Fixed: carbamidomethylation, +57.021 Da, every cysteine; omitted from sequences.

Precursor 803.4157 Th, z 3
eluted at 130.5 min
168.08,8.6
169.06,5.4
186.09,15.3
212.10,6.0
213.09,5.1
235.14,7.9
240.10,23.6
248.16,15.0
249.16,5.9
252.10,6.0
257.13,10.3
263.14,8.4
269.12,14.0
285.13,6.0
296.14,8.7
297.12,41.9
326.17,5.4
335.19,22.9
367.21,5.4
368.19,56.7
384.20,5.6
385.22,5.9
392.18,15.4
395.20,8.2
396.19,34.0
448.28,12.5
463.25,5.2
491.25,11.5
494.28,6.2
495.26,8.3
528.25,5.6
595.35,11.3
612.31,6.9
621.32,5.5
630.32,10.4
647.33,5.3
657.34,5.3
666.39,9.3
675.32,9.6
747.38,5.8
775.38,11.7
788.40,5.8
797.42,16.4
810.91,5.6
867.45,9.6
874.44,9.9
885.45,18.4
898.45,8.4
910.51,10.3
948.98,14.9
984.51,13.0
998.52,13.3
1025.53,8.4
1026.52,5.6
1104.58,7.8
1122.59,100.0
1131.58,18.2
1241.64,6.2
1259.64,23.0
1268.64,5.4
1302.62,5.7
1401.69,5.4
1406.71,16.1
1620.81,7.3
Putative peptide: QGAGVVYLDVFHPDIMAFLSTK (very high, 99%)
Calculated mass: 2407.2246 Da
Cleavages seen: 17 of 21
From protein: Ribonucleoside-diphosphate reductase (nrdE, A0AAX1K5T3)
Position in protein: 246-267
Order not shown by the fragments: Q1-G2, G4-V5, D9-V10, T21-K22
Assignments:
168.08,b2-H2O
169.06,b2-NH3
186.09,b2
213.09,PD internal
235.14,VY-CO internal
240.10,b3-NH3
248.16,y2
257.13,b3
263.14,VY internal
285.13,FH internal
296.14,b4-H2O
297.12,b4-NH3
326.17,PDI internal
335.19,y3
384.20,VFH internal
392.18,YLD internal
395.20,b5-H2O
396.19,b5-NH3
448.28,y4
491.25,VYLD internal
494.28,b6-H2O
495.26,b6-NH3
528.25,PDIMA internal
595.35,y5
621.32,y11-H2O(2+)
630.32,y11(2+)
657.34,b7-H2O
666.39,y6
675.32,PDIMAF internal
797.42,y7
810.91,y14(2+)
867.45,y15(2+)
885.45,b9-H2O
898.45,b17-H2O(2+)
910.51,y8
948.98,y16(2+)
984.51,b10-H2O
998.52,y17(2+)
1025.53,y9
1104.58,y10-H2O
1122.59,y10
1241.64,y11-H2O
1259.64,y11
1268.64,b12-H2O
1406.71,y12
1620.81,y14

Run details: This sample is of Streptococcus mutans serotype C origin. The sample: material: cytoplasmic membrane; medium: Terleckyj defined medium; genotype: wild type. Cleaved with trypsin. The mass spectrometer was Q Exactive HF.